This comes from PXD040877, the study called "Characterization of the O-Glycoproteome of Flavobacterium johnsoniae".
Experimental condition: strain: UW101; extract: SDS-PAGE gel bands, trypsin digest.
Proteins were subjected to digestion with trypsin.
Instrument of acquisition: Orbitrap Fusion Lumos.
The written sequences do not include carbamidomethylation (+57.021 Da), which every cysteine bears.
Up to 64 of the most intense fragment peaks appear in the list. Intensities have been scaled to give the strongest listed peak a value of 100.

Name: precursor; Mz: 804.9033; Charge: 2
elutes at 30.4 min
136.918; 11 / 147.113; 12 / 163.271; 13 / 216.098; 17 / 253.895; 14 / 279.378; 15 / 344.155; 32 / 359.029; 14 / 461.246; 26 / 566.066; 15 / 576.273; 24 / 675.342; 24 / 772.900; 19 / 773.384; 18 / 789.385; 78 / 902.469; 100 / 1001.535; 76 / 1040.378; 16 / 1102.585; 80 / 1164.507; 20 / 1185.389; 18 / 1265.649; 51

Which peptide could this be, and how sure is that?
  TNQYTVLNVDQASR - 99%

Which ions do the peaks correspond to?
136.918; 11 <?> / 147.113; 12 <?> / 163.271; 13 <?> / 216.098; 17 <b2> / 253.895; 14 <?> / 279.378; 15 <?> / 344.155; 32 <b3> / 359.029; 14 <?> / 461.246; 26 <y4> / 566.066; 15 <?> / 576.273; 24 <y5> / 675.342; 24 <y6> / 772.900; 19 <?> / 773.384; 18 <?> / 789.385; 78 <y7> / 902.469; 100 <y8> / 1001.535; 76 <y9> / 1040.378; 16 <?> / 1102.585; 80 <y10> / 1164.507; 20 <?> / 1185.389; 18 <?> / 1265.649; 51 <y11>

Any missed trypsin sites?
Missed cleavages: none.